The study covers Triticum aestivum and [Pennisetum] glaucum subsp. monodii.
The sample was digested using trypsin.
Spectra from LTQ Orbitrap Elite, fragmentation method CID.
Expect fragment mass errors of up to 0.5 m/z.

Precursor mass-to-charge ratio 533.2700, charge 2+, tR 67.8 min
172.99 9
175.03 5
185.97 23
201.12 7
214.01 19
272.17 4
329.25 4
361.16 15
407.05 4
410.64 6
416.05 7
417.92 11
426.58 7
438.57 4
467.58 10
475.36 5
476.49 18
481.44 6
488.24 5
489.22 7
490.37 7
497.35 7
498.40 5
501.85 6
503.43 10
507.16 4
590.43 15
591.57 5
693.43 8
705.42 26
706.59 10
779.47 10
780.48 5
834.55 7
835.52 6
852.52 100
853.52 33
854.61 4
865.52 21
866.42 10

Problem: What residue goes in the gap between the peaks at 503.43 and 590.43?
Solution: The interval measures 87.00 and matches serine (S), residue mass 87.03.

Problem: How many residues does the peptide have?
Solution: Its length is 9 residues.

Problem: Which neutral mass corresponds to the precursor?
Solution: 1064.525 Da, where the mass equals 2 times (m/z − 1.00728).

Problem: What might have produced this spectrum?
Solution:
1) NVFDSNTLR (prob. 99%)

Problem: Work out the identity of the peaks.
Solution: 175.03: y1, 185.97: a2, 214.01: b2, 361.16: b3, 417.92: y7-H2O^2, 467.58: y8-H2O^2, 476.49: y8^2 or b4, 503.43: y4, 590.43: y5, 591.57: y5 13C, 705.42: y6, 706.59: y6 13C, 834.55: y7-H2O, 852.52: y7, 853.52: y7 13C

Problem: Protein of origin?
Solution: Importin N-terminal domain-containing protein (CFC21_040788, A0A9R1JTD0, Triticum aestivum), residues 170 to 178 (other genes whose proteins hold it: 2).

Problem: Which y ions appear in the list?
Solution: y1, y4, y5, y6 and y7.